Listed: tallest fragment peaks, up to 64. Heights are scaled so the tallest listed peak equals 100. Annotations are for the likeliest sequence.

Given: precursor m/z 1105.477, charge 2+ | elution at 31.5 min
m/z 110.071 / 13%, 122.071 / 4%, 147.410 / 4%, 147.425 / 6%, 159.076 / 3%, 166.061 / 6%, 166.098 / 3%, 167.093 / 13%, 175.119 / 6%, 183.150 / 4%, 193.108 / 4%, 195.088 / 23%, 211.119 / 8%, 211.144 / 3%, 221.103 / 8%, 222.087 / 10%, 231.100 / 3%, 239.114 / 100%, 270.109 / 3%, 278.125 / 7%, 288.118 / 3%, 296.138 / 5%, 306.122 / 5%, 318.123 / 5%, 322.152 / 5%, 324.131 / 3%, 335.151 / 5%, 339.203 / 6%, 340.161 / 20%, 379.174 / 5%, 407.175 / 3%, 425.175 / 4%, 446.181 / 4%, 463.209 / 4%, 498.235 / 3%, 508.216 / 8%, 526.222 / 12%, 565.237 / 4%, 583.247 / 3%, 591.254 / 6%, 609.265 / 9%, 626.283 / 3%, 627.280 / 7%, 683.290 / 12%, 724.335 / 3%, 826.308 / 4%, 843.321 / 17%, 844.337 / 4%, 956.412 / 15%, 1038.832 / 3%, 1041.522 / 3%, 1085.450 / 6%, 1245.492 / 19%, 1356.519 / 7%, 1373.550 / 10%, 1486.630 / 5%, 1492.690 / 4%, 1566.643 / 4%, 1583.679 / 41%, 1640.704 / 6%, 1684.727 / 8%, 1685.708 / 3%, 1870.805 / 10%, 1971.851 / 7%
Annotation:
175.119: y1 +R
335.151: y2 +C(cam)
463.209: y3 +Q
626.283: y4 +Y
683.290: y5 +G
843.321: y6 +C(cam)
956.412: y7 +I
1085.450: y8 +E
1245.492: y9 +C(cam)
1373.550: y10 +Q
1486.630: y11 +L
1583.679: y12 +P
1684.727: y13 +T
1870.805: y15 +GE
1971.851: y16 +T
239.114: b2 +TH
340.161: b3 +T
526.222: b5 +GE
627.280: b6 +T
724.335: b7 +P
318.123: y2-NH3
446.181: y3-NH3
826.308: y6-NH3
1356.519: y10-NH3
221.103: b2-H2O
322.152: b3-H2O
379.174: b4-H2O
508.216: b5-H2O
609.265: b6-H2O
1566.643: b14-H2O
211.119: a2
498.235: a5
159.076: internal TG
183.150: internal PL-CO
211.144: internal PL
231.100: internal ET
270.109: internal TGE-H2O
278.125: internal HTG-H2O
288.118: internal TGE
296.138: internal HTG
339.203: internal PLQ
110.071: imm(H)
Suggested sequence: THTGETPLQC(cam)EIC(cam)GYQC(cam)R 0.99
Modified residues: carbamidomethylation on C10, carbamidomethylation on C13 and carbamidomethylation on C17; Formula: C89H140N28O32S3; Theoretical neutral mass: 2208.9351 Da; Bonds covered: 15 of 17; Observed mass: 2208.939 Da; Stretches of unproven order: T1-H2, G4-E5

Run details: These are HCD spectra. No biological sample was used; the peptides were synthesised.